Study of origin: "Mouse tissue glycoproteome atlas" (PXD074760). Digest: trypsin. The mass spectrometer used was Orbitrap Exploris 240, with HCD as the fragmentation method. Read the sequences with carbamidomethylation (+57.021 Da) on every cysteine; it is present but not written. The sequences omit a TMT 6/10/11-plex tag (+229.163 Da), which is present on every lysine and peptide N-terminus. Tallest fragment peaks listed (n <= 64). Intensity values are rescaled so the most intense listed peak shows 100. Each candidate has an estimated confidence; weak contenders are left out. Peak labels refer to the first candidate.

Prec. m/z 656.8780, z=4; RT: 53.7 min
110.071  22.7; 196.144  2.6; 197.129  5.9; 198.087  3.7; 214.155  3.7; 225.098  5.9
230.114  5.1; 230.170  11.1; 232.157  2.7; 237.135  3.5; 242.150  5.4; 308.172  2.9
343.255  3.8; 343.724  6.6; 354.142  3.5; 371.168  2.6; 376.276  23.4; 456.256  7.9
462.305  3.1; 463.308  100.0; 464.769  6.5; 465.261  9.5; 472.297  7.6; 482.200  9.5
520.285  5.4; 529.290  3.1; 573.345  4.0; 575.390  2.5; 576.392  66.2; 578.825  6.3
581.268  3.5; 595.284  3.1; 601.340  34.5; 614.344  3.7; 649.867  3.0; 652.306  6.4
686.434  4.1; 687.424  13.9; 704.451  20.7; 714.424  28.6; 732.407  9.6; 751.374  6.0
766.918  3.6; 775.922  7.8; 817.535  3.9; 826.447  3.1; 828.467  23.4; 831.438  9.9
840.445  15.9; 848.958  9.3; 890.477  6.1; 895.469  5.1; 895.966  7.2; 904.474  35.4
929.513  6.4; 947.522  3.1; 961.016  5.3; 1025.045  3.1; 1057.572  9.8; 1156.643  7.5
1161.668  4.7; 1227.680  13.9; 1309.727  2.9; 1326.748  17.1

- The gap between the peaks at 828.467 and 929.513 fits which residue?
  Gap: 101.046 | Match: threonine (T) | Residue mass: 101.048

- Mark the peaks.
  376.276 -> y1 +K; 463.308 -> y2 +S; 232.157 -> y2 2+; 576.392 -> y3 +I; 704.451 -> y4 +Q; 817.535 -> y5 +I; 1161.668 -> y8 +SEQ; 649.867 -> y9 2+ +H; 343.255 -> b1 +I; 472.297 -> b2 +E; 601.340 -> b3 +E; 714.424 -> b4 +L; 828.467 -> b5 +N; 929.513 -> b6 +T; 1057.572 -> b7 +Q; 1156.643 -> b8 +V; 1227.680 -> b9 +A; 1326.748 -> b10 +V; 732.407 -> b11 2+ +H; 775.922 -> b12 2+ +S; 840.445 -> b13 2+ +E; 904.474 -> b14 2+ +Q; 961.016 -> b15 2+ +I; 1025.045 -> b16 2+ +Q; 686.434 -> y4-H2O; 687.424 -> y4-NH3; 343.724 -> y4-H2O 2+; 947.522 -> y15-NH3 2+; 1309.727 -> b10-NH3; 766.918 -> b12-H2O 2+; 831.438 -> b13-H2O 2+; 895.469 -> b14-H2O 2+; 895.966 -> b14-NH3 2+; 573.345 -> a3; 214.155 -> internal QI-CO; 225.098 -> internal HS; 230.114 -> internal TQ; 237.135 -> internal VH; 242.150 -> internal QI; 308.172 -> internal AVH; 354.142 -> internal HSE; 482.200 -> internal HSEQ; 110.071 -> immonium H; 230.170 -> whole tag

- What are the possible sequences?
  IEELNTQVAVHSEQIQISK [99%]

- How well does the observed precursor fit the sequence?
  The theoretical m/z is 656.8719, which gives an error of +9.2 ppm.

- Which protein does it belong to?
  Keratin, type I cytoskeletal 19 (Krt19, P19001), residues 278 to 296.

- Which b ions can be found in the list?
  b1, b2, b3, b4, b5, b6, b7, b8, b9, b10, b11, b12, b13, b14, b15 and b16.

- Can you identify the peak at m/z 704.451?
  Peak m/z 704.451 -> y4: the last 4 residues (QISK), charge 1+.